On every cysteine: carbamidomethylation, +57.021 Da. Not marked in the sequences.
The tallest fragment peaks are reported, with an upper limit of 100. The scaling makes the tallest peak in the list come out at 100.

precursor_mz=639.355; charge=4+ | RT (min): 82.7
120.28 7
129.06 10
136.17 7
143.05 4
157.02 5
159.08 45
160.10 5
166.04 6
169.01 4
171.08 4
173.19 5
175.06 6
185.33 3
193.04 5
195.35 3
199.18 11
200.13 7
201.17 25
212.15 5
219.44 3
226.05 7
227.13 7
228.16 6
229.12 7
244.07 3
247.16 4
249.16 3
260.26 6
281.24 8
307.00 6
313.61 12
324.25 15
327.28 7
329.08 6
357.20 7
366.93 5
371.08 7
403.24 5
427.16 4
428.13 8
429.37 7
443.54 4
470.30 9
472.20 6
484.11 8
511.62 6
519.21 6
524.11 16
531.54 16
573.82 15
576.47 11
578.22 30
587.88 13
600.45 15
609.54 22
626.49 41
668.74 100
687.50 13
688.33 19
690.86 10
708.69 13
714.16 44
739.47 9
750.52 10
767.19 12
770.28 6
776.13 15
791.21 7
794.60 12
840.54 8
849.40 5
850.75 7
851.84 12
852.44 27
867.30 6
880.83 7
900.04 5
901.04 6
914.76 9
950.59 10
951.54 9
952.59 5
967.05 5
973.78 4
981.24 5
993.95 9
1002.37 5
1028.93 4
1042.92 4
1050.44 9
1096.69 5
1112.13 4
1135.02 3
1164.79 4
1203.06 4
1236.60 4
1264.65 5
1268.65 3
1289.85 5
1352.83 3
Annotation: y1 +R at 175.06, y3 +RP at 428.13, y5 +PT at 626.49, y5^2+ at 313.61, y6 +L at 739.47, y13^2+ at 767.19, y17^3+ at 668.74, y18^3+ +H at 714.16, y19^3+ +W at 776.13, b2 +DI at 229.12, b14^2+ at 851.84, b7-NH3 at 849.40, a2 at 201.17, imm. W at 159.08
Putative IDs:
  DIWHSINRPNLIENILPTRPR (0.99)
PTMs: none
Explained intensity: 34%
Source protein: Pantothenate kinase (coaA, A0R2V9)
Protein positions: 271-291
Neutral mass: 2553.391 Da
Order taken from the database: D1-I2, S5-R8, P9-N14, P17-T18, R19-P20

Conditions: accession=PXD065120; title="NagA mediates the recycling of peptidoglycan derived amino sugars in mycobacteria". In terms of species, the sample is from Mycolicibacterium smegmatis. Experimental condition: material: whole cells; medium: Middlebrook 7H9; time: mid-exponential phase (OD600 0.8); genotype: wild type. Peptides were generated by digestion with trypsin. Which instrument? Orbitrap Fusion. Fragments were measured at unit resolution, so match them within 0.5 m/z.